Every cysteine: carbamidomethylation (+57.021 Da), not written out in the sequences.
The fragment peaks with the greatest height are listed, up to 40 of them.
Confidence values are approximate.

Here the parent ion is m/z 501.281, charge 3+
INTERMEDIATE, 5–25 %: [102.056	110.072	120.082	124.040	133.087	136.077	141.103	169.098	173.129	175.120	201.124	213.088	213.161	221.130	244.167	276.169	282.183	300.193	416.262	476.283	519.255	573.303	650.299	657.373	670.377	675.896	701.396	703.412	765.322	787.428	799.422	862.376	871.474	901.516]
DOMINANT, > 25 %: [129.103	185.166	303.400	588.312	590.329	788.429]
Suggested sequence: VKELEAEINSLTR
Match confidence: very high
Mods: none
Monoisotopic mass: 1500.8148 Da
Bond coverage: 6 of 12
Source protein: valine--tRNA ligase (ValRS-m, Q9VSR7)
Neutral mass: 1500.821 Da
Interpreted peaks: y1 175.12; y2 276.17; y4 476.28; y5 590.33; y6 703.41; b6 670.38; b7 799.42; immonium E 102.06

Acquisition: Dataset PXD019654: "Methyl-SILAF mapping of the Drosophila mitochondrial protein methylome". Sample: Drosophila melanogaster. Proteolytic enzyme: trypsin. Fragmentation was done with HCD.